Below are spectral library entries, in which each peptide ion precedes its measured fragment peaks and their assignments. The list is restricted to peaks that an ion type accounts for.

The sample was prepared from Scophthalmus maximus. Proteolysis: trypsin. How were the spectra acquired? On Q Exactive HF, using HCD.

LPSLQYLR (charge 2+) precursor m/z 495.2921
```
- 136.076	16 "Y immonium"
- 157.097	7 "internal PS-CO"
- 173.129	41 "internal SL-CO"
- 175.119	9 "y1"
- 183.149	12 "a2"
- 185.093	10 "internal PS"
- 201.124	16 "internal SL"
- 211.144	8 "b2"
- 242.151	5 "internal LQ"
- 249.160	14 "internal YL-CO"
- 277.155	5 "internal YL"
- 280.168	4 "b3-H2O"
- 298.175	5 "b3"
- 430.235	4 "y7-NH3++"
- 438.751	100 "y7++"
- 451.268	8 "y3"
- 579.323	19 "y4"
- 692.407	22 "y5"
- 779.441	62 "y6"
- 876.493	31 "y7"
```
Match probability: 99%

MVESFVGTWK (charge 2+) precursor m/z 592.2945
```
- 120.081	81 "F immonium"
- 129.102	21 "y1-H2O"
- 130.087	7 "y1-NH3"
- 147.113	18 "y1"
- 203.121	100 "a2"
- 231.116	31 "b2"
- 333.192	8 "y2"
- 334.176	50 "internal SFV"
- 491.262	18 "y4"
- 590.330	16 "y5"
- 737.399	7 "y6"
- 824.433	28 "y7"
- 935.467	16 "y8-H2O"
- 953.471	79 "y8"
- 1052.540	16 "y9"
```
Match probability: 99%

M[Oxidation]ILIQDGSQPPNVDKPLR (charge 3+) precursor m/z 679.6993
```
- 175.119	9 "y1"
- 233.132	84 "a2"
- 242.150	7 "internal IQ"
- 261.127	45 "b2"
- 310.215	8 "b3-CH4SO"
- 346.213	6 "a3"
- 374.210	75 "b3"
- 385.254	13 "y3"
- 469.777	7 "y8++"
- 487.299	10 "b4"
- 509.785	6 "y9-NH3++"
- 513.349	21 "y4"
- 518.301	100 "y9++"
- 523.247	10 "internal PPNVD"
- 573.822	9 "y10-NH3++"
- 628.374	12 "y5"
- 654.360	14 "y12++"
- 654.860	15 "y12++ 13C"
- 711.873	27 "y13++"
- 766.889	11 "y14-H2O++"
- 767.387	28 "y14-NH3++"
- 775.900	26 "y14++"
- 832.439	25 "y15++"
- 832.944	29 "y15++ 13C"
- 888.981	25 "y16++"
- 889.487	33 "y16++ 13C"
- 938.534	34 "y8"
- 1018.571	6 "y9-NH3"
- 1035.597	100 "y9"
```
Match probability: 99%

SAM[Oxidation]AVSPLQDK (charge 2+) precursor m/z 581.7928
```
- 129.102	45 "y1-H2O"
- 130.086	30 "y1-NH3"
- 131.081	16 "a2"
- 147.113	71 "y1"
- 159.077	14 "b2"
- 262.138	10 "y2"
- 306.112	33 "b3"
- 318.150	15 "internal M[Oxidation]AV"
- 390.199	10 "y3"
- 470.759	16 "y9-CH4SO++"
- 502.761	13 "y9++"
- 549.796	21 "precursor-CH4SO++"
- 600.335	41 "y5"
- 687.369	100 "y6"
- 786.436	48 "y7"
- 857.473	59 "y8"
- 1004.515	10 "y9"
```
Match probability: 99%